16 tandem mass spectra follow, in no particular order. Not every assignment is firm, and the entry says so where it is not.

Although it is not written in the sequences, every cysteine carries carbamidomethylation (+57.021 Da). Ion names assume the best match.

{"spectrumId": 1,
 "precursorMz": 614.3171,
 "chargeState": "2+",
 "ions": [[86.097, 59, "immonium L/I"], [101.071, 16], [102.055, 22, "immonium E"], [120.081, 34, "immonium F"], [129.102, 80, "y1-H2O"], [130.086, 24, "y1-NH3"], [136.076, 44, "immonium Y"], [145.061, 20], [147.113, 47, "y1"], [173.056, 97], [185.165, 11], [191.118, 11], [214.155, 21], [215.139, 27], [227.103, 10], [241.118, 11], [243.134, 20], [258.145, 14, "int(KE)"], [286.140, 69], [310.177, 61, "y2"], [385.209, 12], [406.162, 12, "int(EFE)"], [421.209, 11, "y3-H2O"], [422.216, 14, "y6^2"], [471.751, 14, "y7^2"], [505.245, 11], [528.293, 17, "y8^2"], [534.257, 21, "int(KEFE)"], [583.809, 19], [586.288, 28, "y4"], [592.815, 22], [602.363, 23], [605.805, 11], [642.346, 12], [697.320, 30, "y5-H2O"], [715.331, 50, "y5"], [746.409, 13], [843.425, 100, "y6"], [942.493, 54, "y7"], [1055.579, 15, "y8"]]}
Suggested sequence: (ac)-ELVKEFEYK via the M+1 peak
ID confidence: good, 90%
Modifications: acetylation on the N-terminus
Formula: C58H87N11O18
Calculated mass: 1225.6231 Da
Order taken from the database: F6-E7

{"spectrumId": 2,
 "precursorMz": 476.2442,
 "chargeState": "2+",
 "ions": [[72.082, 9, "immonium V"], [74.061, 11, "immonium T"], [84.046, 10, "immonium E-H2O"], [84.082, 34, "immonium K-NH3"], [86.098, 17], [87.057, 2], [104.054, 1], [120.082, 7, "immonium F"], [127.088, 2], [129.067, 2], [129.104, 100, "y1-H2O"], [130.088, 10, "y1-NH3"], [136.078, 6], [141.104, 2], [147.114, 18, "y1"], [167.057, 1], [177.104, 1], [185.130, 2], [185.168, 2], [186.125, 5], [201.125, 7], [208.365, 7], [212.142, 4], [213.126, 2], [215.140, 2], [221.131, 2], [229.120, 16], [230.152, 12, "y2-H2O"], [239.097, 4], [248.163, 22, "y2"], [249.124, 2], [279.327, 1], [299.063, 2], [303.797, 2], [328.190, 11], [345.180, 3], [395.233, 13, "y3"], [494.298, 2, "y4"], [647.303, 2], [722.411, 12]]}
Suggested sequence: GN(deam)REVFTK
ID confidence: fair, 75%
Other possibilities: GNREVFTK via the M+1 peak (speculative, 20%)
Deamidation and a 13C precursor both add about 1 Da.

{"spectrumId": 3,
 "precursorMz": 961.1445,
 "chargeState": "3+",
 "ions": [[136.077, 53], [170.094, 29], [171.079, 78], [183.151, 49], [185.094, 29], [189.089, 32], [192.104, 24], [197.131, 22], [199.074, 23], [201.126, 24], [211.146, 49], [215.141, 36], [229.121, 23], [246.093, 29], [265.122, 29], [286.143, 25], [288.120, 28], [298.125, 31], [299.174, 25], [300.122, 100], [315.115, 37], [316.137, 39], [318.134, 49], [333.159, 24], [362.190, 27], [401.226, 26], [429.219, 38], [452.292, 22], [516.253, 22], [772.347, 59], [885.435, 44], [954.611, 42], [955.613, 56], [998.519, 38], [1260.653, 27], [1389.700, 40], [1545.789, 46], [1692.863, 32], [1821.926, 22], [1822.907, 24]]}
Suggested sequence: unknown

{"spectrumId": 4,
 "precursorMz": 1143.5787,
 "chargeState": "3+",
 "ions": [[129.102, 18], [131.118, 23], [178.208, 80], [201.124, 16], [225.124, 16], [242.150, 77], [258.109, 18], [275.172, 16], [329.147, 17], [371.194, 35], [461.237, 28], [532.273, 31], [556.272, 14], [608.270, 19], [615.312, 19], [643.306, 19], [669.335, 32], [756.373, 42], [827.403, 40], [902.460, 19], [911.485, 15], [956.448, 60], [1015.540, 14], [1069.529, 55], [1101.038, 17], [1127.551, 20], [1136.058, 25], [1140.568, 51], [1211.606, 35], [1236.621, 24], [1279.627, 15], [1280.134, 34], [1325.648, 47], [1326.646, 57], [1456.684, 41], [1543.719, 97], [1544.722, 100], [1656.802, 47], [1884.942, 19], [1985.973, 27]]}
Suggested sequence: no peptide assigned

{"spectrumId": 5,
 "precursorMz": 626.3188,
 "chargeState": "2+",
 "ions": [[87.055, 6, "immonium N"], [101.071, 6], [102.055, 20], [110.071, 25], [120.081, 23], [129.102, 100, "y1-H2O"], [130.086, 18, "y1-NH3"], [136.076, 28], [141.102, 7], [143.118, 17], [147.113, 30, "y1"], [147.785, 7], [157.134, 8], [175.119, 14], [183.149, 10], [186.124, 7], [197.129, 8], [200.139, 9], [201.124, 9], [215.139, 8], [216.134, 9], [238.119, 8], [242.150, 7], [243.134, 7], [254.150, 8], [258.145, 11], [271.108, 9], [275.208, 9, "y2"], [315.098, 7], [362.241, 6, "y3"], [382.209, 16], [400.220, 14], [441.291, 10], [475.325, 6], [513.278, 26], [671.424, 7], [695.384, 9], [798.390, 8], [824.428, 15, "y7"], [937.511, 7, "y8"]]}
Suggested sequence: (ac)-NSALAIPT(ph)SKK
ID confidence: firm, 98%
Modifications: acetylation on the N-terminus and phosphorylation on T8
Formula: C51H91N14O20P
Calculated mass: 1250.6272 Da
Order taken from the database: N1-A3, A5-T8

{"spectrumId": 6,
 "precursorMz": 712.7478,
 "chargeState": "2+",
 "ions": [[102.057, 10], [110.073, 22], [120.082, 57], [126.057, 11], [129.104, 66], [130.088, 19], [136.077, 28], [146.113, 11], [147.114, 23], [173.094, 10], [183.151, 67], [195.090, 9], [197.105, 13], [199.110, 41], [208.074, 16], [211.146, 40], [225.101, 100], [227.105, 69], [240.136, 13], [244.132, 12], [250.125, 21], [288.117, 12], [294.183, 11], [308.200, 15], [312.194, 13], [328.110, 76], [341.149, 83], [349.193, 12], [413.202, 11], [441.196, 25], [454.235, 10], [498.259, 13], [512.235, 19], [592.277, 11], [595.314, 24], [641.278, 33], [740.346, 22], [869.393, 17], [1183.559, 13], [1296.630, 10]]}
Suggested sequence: unassigned

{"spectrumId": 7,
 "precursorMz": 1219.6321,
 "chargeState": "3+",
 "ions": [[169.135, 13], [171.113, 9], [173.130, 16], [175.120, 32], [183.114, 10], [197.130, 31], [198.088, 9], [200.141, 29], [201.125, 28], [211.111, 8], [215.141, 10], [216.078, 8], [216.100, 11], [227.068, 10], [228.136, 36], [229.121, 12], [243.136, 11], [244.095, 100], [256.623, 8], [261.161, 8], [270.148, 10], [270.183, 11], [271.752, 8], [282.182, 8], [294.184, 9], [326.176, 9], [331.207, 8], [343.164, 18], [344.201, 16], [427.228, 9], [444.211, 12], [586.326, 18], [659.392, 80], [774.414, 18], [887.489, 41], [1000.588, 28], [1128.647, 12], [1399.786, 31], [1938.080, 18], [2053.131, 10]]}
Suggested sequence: none found

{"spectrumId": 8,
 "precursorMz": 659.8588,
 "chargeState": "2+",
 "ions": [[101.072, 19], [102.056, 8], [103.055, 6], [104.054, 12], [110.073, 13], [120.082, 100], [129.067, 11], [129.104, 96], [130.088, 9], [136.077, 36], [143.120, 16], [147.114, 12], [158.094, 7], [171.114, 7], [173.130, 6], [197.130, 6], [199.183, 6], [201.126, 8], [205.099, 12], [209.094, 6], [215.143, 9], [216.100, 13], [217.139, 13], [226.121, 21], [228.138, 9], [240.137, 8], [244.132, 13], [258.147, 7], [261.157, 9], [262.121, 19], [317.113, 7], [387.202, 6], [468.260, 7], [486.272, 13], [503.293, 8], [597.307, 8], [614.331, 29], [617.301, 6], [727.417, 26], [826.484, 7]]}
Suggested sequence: no reliable match

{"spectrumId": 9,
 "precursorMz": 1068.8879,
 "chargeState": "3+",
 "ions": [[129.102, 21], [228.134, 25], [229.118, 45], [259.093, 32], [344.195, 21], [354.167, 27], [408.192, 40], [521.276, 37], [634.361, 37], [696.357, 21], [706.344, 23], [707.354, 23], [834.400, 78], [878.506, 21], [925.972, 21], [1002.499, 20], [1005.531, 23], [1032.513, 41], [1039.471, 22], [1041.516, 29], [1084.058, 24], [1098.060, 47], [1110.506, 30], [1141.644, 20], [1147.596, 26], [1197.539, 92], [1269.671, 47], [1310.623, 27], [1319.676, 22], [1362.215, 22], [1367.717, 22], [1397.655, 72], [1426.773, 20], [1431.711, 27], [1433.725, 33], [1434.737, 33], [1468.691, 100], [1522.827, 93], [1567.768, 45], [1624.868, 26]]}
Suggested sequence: unassigned

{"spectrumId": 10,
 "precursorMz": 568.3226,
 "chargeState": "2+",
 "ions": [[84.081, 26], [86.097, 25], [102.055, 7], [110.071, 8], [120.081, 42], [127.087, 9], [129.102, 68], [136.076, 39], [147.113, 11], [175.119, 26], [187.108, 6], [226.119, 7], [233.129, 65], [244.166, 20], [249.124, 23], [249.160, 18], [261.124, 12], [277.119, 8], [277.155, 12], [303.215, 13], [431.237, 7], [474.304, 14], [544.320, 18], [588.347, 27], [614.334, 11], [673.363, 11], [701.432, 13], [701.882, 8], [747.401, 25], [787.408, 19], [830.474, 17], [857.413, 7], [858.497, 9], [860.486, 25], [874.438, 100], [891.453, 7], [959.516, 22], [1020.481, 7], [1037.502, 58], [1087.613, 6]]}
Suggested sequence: unidentified

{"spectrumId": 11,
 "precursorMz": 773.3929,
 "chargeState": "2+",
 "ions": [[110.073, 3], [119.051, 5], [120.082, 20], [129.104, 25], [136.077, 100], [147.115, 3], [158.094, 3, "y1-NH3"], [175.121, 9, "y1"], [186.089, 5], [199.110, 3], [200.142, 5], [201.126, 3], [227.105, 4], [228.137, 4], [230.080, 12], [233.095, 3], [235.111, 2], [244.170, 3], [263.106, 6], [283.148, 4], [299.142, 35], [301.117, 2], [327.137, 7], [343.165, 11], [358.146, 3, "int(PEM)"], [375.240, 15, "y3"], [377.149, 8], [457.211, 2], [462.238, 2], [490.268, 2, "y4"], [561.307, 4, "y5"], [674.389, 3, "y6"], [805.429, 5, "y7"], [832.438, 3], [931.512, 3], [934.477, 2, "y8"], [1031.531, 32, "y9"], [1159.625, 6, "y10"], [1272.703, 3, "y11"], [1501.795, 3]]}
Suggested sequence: (ac)-NDIKPEMLADSIR via the M+2 peak
ID confidence: tentative, 50%
Other possibilities: (ac)-N(deam)DIKPEMLADSIR via the M+1 peak (tentative, 50%)
Deamidation and a 13C precursor both add about 1 Da.

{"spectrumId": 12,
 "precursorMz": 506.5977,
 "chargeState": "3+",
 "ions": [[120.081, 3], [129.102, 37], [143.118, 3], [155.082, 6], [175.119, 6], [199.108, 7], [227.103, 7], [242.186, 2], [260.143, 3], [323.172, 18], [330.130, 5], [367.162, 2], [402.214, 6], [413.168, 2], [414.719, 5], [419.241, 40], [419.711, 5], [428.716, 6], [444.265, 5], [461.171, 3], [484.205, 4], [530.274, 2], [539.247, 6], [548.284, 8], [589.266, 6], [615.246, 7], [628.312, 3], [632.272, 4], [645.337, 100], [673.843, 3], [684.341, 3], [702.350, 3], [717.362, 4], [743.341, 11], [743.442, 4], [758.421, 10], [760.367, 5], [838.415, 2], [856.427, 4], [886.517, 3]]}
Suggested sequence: no reliable match

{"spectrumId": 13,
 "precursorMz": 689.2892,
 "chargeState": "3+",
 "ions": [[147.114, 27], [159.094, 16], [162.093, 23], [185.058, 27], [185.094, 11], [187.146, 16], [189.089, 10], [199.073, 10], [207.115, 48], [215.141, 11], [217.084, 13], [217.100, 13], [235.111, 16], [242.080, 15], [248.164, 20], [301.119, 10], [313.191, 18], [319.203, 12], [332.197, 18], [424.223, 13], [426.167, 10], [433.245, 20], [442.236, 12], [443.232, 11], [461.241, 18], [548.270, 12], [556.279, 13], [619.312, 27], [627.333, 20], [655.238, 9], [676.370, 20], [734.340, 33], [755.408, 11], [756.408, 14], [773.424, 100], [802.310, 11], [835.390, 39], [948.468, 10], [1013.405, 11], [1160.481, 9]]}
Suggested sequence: unassigned

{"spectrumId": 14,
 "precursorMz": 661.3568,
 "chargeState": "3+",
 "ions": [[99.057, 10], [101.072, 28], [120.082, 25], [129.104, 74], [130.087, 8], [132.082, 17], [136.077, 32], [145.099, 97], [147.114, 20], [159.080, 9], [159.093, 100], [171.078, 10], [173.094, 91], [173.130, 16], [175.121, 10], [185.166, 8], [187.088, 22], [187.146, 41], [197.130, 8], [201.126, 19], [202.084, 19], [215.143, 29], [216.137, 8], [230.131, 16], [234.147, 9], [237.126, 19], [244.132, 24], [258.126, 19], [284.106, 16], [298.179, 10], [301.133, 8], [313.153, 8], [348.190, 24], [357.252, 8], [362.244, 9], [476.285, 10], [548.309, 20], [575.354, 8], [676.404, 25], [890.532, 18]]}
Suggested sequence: unassigned

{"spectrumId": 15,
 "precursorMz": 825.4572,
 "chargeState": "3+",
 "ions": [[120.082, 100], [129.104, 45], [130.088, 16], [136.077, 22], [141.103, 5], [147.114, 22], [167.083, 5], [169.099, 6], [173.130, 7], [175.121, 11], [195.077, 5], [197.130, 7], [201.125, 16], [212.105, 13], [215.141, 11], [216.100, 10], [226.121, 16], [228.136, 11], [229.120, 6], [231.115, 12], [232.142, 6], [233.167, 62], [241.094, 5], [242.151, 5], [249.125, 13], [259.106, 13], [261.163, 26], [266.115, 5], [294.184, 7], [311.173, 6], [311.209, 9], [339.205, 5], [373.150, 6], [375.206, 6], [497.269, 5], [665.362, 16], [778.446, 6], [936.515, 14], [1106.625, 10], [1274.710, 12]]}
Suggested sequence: no peptide assigned

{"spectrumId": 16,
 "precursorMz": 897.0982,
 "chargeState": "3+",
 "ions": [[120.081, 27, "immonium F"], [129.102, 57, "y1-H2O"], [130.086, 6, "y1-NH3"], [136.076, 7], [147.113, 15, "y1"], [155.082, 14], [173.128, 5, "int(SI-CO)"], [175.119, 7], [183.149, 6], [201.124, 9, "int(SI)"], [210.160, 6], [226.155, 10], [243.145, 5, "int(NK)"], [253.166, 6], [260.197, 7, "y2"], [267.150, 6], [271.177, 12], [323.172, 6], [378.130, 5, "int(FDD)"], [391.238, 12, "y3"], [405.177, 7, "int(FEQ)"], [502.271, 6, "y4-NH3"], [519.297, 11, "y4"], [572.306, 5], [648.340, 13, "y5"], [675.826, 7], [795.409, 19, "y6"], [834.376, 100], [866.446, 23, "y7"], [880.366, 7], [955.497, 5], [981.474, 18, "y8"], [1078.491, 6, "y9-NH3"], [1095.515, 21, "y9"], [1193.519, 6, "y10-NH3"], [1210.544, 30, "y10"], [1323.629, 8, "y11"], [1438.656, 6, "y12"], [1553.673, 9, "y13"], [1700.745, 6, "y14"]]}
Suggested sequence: (ac)-KVSINKEFFDDLDNDAFEQMIK via the M+1 peak
ID confidence: tentative, 50%
Other possibilities: (ac)-KVSIN(deam)KEFFDDLDNDAFEQMIK (tentative, 40%)
Deamidation and a 13C precursor both add about 1 Da.

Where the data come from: The biological source of the sample is Borreliella burgdorferi.